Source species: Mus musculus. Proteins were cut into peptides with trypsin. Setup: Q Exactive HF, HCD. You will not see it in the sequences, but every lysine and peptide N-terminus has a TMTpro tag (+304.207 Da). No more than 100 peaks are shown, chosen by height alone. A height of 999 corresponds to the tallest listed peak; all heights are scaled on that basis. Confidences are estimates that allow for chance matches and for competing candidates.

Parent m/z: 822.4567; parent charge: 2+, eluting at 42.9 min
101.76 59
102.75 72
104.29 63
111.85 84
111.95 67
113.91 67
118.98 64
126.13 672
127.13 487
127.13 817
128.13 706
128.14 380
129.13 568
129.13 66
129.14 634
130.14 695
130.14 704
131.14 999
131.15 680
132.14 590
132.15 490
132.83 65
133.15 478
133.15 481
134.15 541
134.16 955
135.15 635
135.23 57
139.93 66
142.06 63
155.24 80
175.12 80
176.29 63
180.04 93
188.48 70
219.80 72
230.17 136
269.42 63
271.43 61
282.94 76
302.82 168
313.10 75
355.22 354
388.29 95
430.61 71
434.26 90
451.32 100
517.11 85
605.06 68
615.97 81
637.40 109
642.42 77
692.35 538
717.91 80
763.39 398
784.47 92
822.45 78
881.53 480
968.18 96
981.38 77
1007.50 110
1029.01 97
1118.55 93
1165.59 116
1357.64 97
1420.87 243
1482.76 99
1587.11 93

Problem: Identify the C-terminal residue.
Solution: That is lysine (K).

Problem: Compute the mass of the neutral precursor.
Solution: Take the m/z, subtract 1.00728, multiply what remains by 2, and you get 1642.899 Da.

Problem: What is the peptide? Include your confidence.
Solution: EEEAPFWK
Confidence: 99%
Alternative assignments: none close

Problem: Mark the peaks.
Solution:
  126.13 tag reporter
  127.13 tag reporter
  127.13 tag reporter
  128.13 tag reporter
  128.14 tag reporter
  129.13 tag reporter
  129.13 tag reporter
  129.14 tag reporter
  130.14 tag reporter
  130.14 tag reporter
  131.14 tag reporter
  131.15 tag reporter
  132.14 tag reporter
  132.15 tag reporter
  133.15 tag reporter
  133.15 tag reporter
  134.15 tag reporter
  134.16 tag reporter
  135.15 tag reporter
  434.26 b1
  451.32 y1
  637.40 y2
  692.35 b3
  763.39 b4
  784.47 y3
  822.45 prec^2
  881.53 y4
  1007.50 b6

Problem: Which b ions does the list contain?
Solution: b1, b3, b4 and b6.

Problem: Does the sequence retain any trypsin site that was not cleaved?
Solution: No site was missed.